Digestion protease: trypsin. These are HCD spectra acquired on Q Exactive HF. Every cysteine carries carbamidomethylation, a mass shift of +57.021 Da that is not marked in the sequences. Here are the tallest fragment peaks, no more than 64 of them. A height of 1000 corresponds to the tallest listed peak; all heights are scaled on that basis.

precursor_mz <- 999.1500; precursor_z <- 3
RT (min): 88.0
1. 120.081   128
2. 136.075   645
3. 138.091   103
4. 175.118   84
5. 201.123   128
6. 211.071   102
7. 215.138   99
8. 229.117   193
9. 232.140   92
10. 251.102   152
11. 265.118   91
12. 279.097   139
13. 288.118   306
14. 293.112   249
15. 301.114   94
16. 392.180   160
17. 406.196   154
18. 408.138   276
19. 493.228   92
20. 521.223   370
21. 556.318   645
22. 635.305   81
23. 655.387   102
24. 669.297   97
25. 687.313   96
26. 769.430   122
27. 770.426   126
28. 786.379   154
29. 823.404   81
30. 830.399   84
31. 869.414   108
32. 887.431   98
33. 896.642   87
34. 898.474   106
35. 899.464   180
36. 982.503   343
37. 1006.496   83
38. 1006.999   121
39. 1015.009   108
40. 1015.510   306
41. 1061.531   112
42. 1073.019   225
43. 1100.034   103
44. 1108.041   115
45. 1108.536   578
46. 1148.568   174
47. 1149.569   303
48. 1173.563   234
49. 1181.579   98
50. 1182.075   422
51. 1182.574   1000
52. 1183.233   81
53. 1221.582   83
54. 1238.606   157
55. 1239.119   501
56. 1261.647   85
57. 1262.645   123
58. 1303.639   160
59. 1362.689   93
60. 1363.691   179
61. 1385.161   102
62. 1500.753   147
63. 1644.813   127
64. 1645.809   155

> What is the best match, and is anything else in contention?
1) IDYELFADGQSLGSHTLSYENVPLNGR (0.99)

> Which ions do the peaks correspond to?
  120.081 imm F
  136.075 imm Y
  175.118 y1
  201.123 a2
  229.117 b2
  232.140 y2
  301.114 int DGQ
  392.180 b3
  406.196 int YEL
  408.138 int DYE
  493.228 a4
  521.223 b4
  556.318 y5
  655.387 y6
  769.430 y7
  898.474 y8
  1006.496 y19-NH3²⁺
  1006.999 y19-NH3²⁺ isotope
  1015.009 y19²⁺
  1061.531 y9
  1108.041 y21²⁺
  1148.568 y10
  1181.579 y22²⁺
  1261.647 y11
  1262.645 y11 isotope
  1362.689 y12